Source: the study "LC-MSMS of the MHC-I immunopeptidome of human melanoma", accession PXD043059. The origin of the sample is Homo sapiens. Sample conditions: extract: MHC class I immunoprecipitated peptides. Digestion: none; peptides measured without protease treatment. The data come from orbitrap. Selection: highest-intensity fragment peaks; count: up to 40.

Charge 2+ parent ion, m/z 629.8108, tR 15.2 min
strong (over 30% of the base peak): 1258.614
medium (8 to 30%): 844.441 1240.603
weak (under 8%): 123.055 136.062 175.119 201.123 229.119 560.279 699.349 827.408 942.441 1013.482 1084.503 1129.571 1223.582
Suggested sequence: EVADGARQQER (0.99)
Elemental formula: C49H83N19O20
Calculated monoisotopic mass: 1257.6062 Da
Matched intensity: 89%
Bond coverage: 6 of 10
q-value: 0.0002
Measured neutral mass: 1257.607 Da
Residues the ladder does not order: A3-D4, G5-R7, Q9-E10
Fragment ions:
1258.614: parent
844.441: y7
1129.571: y10
1013.482: y9-NH3
175.119: y1
201.123: a2
827.408: b8
1084.503: b10
942.441: y8-NH3
699.349: b7
229.119: b2
560.279: y4